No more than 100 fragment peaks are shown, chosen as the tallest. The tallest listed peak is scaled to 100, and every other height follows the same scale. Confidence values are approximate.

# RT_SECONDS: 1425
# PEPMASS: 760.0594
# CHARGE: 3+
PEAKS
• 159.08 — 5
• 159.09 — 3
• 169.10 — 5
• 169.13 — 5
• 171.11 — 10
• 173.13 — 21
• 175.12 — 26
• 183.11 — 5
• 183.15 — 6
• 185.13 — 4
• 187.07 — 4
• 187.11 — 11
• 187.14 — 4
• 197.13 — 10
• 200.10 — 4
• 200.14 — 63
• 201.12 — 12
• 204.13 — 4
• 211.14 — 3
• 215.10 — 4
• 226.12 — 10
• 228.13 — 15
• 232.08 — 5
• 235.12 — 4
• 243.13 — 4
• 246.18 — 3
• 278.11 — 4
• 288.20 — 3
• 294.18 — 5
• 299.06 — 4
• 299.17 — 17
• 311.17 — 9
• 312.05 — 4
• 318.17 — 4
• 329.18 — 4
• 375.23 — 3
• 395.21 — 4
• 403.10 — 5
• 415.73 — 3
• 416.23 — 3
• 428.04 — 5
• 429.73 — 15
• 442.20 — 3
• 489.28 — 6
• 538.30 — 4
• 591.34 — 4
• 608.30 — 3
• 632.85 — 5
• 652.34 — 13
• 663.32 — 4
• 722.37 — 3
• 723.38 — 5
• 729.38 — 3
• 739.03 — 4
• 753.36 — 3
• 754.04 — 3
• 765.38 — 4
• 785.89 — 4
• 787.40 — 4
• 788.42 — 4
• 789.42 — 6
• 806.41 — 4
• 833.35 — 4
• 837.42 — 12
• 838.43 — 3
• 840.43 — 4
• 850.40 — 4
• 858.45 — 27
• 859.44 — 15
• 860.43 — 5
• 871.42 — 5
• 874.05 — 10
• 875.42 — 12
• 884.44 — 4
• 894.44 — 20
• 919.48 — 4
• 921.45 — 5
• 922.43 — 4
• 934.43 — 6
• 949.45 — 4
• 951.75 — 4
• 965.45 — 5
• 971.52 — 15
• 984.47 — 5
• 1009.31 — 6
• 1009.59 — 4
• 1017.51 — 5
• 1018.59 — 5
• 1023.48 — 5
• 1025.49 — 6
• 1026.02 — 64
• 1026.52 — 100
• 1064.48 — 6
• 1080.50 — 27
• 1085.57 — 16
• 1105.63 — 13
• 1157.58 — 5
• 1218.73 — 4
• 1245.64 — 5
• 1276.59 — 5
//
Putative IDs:
* NIPGIRAEYAIGEGNANYSIR (99%)
Modifications: none | Formula: C99H156N30O32 | Theoretical neutral mass: 2277.1502 Da | Error: +2.7 ppm | Bonds covered: 12 of 20 | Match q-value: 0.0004 | Protein match: TonB-dependent receptor (CCNA_03249, A0A0H3CBW4) | Position in protein: 92-112 | Organism: Caulobacter vibrioides | Neutral mass: 2277.156 Da
Identified fragments: 1026.52 = y19^2+i, 1026.02 = y19^2, 200.14 = a2, 1080.50 = y10, 175.12 = y1, 894.44 = y8, 1085.57 = b10, 228.13 = b2, 652.34 = y5, 837.42 = y7, 723.38 = y6, 1017.51 = y19-17^2, 1023.48 = y9, 538.30 = y4, 754.04 = p-18^3, 375.23 = y3, 288.20 = y2

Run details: Species of origin: Caulobacter vibrioides NA1000. Proteins were digested with trypsin. Instrument used: Q Exactive. Fragmentation used: HCD.